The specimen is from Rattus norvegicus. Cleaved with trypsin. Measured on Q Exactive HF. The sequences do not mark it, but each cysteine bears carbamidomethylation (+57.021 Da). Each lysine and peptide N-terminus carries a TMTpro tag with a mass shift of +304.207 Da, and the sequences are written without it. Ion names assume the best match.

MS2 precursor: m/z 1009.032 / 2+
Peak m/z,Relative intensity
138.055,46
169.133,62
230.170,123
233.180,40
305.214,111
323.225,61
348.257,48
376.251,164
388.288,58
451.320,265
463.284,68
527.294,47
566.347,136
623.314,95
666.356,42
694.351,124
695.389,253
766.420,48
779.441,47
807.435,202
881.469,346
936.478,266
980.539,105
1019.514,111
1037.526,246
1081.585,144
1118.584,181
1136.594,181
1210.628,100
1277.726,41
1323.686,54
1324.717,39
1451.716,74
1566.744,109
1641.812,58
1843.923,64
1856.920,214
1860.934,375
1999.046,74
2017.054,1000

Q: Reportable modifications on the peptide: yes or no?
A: No.

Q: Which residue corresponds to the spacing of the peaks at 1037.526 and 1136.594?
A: The separation is 99.068, consistent with valine (V) at residue mass 99.068.

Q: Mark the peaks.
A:
intact tag 305.214
a1 348.257
b1 376.251
y1 451.320
b2 463.284
y2 566.347
b3 623.314
a4 666.356
b4 694.351
y3 695.389
a5 779.441
b5 807.435
y4 881.469
b6 936.478
y5 980.539
b7-H2O 1019.514
b7 1037.526
y6 1081.585
b8-H2O 1118.584
b8 1136.594
y7 1210.628
b10 1451.716
b11 1566.744
y11 1641.812
p 2017.054

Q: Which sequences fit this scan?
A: ASCALETVWEDK
Certainty: 0.99
Alternative assignments: none

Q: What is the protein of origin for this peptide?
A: Isoform 2 of Elongation factor 1-delta (Eef1d, Q68FR9-2), residues 6 to 17 (shared; other genes: 2).